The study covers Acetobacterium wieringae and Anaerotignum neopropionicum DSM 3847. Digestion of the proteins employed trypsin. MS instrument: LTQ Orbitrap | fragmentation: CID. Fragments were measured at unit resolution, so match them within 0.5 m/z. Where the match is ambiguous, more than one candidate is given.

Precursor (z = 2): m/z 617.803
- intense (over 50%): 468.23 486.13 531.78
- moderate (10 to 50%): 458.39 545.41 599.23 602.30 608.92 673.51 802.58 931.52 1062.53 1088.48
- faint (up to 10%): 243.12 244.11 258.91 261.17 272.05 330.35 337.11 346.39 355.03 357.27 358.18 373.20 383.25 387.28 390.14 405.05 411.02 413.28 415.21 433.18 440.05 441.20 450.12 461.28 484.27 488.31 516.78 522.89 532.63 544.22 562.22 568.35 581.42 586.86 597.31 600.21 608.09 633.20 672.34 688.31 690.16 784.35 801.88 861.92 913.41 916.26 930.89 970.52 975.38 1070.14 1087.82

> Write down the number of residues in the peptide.
It has 12 residues.

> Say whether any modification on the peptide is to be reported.
Negative.

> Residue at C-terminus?
K = lysine.

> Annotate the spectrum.
y(2)-NH3 at 243.12, y(3) at 373.20, b(4)-H2O at 415.21, b(4) at 433.18, y(4) at 488.31, y(10)²⁺ at 531.78, b(5)-H2O at 544.22, y(5) at 545.41, b(5) at 562.22, y(6) at 602.30, precursor-H2O²⁺ at 608.92, b(6) at 633.20, b(7)-H2O at 672.34, y(7) at 673.51, b(7) at 690.16, y(8)-H2O at 784.35, y(8) at 802.58, y(9)-H2O at 913.41, y(9) at 931.52, b(10) at 975.38, y(10) at 1062.53, b(11) at 1088.48

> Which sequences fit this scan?
1) TAMEEAGGDLLK, probability 99%

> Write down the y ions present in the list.
y3, y4, y5, y6, y7, y8, y9 and y10.

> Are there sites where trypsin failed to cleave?
None.

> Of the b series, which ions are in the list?
b4, b5, b6, b7, b10 and b11.